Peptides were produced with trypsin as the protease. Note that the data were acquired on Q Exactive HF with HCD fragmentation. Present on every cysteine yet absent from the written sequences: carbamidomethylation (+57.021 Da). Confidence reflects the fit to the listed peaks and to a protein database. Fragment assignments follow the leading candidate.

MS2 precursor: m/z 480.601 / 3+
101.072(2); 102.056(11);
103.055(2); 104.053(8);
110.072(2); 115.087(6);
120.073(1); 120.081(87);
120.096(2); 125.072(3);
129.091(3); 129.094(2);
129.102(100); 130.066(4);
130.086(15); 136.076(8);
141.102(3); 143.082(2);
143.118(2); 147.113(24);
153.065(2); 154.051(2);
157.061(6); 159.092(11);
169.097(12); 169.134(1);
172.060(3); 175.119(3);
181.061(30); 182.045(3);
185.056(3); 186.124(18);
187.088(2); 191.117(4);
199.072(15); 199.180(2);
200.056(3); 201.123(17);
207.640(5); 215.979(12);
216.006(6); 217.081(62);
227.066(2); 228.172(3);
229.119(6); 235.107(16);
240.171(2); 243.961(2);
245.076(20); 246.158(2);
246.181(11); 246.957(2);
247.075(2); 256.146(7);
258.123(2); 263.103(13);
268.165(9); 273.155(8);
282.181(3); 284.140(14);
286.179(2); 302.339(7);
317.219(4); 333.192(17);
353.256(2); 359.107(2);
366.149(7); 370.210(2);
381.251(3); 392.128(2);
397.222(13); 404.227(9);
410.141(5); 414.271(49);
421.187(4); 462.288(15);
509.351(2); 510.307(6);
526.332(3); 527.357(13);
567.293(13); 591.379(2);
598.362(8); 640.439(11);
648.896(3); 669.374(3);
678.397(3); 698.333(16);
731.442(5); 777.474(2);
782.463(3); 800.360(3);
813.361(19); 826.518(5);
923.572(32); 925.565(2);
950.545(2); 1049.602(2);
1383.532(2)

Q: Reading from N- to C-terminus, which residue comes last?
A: K (lysine).

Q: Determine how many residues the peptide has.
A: Number of residues: 13.

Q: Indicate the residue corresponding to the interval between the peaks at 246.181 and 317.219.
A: A gap of 71.038 fits alanine (A), residue mass 71.037.

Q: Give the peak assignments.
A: 102.056 -> Imm-E, 129.102 -> y1-H2O, 130.086 -> y1-NH3, 147.113 -> y1, 159.092 -> Imm-W, 207.640 -> y4++, 217.081 -> a2, 227.066 -> b2-H2O, 228.172 -> y2-H2O, 245.076 -> b2, 246.181 -> y2, 268.165 -> internal PAV, 273.155 -> internal SGK, 282.181 -> internal LPA, 317.219 -> y3, 370.210 -> internal SGKP, 381.251 -> internal LPAV, 397.222 -> internal PWI, 414.271 -> y4, 462.288 -> y8++, 510.307 -> internal PWIL, 526.332 -> y9++, 527.357 -> y5, 598.362 -> y11++, 640.439 -> y6, 678.397 -> internal PWILPA, 800.360 -> b7, 826.518 -> y7, 923.572 -> y8

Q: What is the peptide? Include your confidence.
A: DESGKPWILPAVK (very strong)
Probably mixed in: FDMYAWK, charge 2, m/z 480.72; its peaks: 263.103 -> b2, 333.192 -> y2, 404.227 -> y3, 567.293 -> y4, 698.333 -> y5, 813.361 -> y6